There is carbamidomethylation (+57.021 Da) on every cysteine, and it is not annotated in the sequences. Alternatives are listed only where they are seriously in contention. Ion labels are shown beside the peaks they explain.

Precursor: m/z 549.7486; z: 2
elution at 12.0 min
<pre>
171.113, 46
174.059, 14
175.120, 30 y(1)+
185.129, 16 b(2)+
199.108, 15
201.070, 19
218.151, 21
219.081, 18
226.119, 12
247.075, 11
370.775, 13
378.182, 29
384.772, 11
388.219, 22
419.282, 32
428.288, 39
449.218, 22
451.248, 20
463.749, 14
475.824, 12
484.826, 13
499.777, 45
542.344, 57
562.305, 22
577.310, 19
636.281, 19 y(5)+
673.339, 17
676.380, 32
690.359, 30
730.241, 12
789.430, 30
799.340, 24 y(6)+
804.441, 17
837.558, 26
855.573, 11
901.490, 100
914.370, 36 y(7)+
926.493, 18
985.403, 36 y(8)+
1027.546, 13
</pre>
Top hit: IAN[Deamidated]YMQSDR (confidence 99%)
Modified residues: deamidation on N3 | Molecular formula: C45H71N13O17S | Share of listed intensity explained: 16% | Precursor neutral mass: 1097.483 Da | Order not shown by the fragments: M5-D8

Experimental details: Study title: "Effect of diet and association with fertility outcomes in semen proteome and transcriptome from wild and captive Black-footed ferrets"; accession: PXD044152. This one is from Mustela nigripes. Semen from wild and captive black-footed ferrets kept on different diets (wild prairie dog diet, control horsemeat diet, vitamin E supplemented diet, carcass diet) was profiled by proteomics and transcriptomics to explore links between diet, captivity and fertility. For proteomics, semen from animals of the same diet group was pooled because protein amounts were small. The sample: material: semen (pooled by diet group); method: C18 nanoLC 60 min, Orbitrap Exploris 480, data-dependent acquisition. The proteins had been digested by trypsin.